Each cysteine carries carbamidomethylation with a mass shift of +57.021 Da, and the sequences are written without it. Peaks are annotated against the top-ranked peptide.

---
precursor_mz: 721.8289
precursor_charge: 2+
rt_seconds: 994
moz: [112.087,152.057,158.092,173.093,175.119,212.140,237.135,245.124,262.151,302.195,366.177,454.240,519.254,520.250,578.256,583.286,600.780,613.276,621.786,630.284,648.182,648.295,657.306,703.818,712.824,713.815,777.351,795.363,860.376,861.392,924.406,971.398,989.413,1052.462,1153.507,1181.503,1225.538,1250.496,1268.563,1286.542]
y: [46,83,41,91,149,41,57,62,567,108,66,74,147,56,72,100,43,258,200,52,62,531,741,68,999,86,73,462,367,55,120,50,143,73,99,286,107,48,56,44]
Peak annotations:
| m/z | ion |
|---|---|
| 175.119 | y1 +R |
| 262.151 | y2 +S |
| 519.254 | y4 +QE |
| 648.295 | y5 +E |
| 860.376 | y7 +PD |
| 989.413 | y8 +E |
| 621.786 | y10++ +PR |
| 657.306 | y11++ +A |
| 454.240 | b4 |
| 583.286 | b5 +E |
| 795.363 | b7 +PD |
| 924.406 | b8 +E |
| 1052.462 | b9 +Q |
| 1181.503 | b10 +E |
| 158.092 | y1-NH3 |
| 245.124 | y2-NH3 |
| 630.284 | y5-H2O |
| 971.398 | y8-H2O |
| 1225.538 | y10-NH3 |
| 613.276 | y10-NH3++ |
| 777.351 | b7-H2O |
| 173.093 | a2 |
| 1153.507 | a10 |
| 712.824 | p-H2O++ |
| 112.087 | imm(R-NH3) |
Candidate: EAPREPDEQESR (secure)
Calculated mass: 1441.6433 Da | Explained intensity: 86% | Backbone bonds with an ion: 9 of 11 | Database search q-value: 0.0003 | Precursor neutral mass: 1441.643 Da | Stretches of unproven order: P3-R4, P6-D7

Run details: The sample originates from Ursus arctos arctos. Experimental condition: material: blood plasma (EDTA); extract: 50K MWCO filter permeate. For digestion, trypsin was used. The fragmentation method was HCD, and the measurements were made on Q Exactive HF.